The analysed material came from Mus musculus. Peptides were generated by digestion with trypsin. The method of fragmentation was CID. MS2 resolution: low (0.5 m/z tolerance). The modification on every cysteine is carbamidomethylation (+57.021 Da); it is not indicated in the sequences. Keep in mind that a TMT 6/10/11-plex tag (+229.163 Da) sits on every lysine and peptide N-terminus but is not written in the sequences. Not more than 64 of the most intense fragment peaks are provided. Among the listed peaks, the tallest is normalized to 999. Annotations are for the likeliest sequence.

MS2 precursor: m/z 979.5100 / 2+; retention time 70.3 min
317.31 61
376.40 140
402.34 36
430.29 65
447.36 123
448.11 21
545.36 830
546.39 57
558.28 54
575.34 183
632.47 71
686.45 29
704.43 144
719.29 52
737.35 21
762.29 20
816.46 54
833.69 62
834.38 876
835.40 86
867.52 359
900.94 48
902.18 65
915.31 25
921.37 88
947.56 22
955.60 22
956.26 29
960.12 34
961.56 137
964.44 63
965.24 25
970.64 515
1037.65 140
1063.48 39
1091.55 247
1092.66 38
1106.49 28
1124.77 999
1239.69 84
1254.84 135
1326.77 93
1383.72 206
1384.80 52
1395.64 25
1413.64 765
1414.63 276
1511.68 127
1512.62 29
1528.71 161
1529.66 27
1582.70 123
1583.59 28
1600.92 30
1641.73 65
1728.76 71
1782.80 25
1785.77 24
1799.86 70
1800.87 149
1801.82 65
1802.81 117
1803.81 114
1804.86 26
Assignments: b1 (317.31), y1 (376.40), a2 (402.34), y2 (447.36), b3 (545.36), b3 13C (546.39), y3-NH3 (558.28), y3 (575.34), b4 (632.47), y4-H2O (686.45), y4 (704.43), b5 (719.29), b6-H2O (816.46), b6 (834.38), b6 13C (835.40), y5 (867.52), b7 (921.37), prec-H2O++ (970.64), y7 (1037.65), a9 (1063.48), b9 (1091.55), b9 13C (1092.66), y8-H2O (1106.49), y8 (1124.77), y9 (1239.69), b10 (1254.84), y10 (1326.77), b11 (1383.72), b11 13C (1384.80), y11-H2O (1395.64), y11 (1413.64), y11 13C (1414.63), b12 (1511.68), b12 13C (1512.62), y12 (1528.71), y12 13C (1529.66), b13 (1582.70), b13 13C (1583.59), y13 (1641.73)
Hits:
1. SIDSSDSGIYEQAK, 0.99
Molecular formula: C78[13C]8H138N18[15N]2O31; Precursor mass error: +0.4 ppm; Share of listed intensity explained: 85%; Backbone bonds with an ion: 12 of 13; Observed mass: 1957.005 Da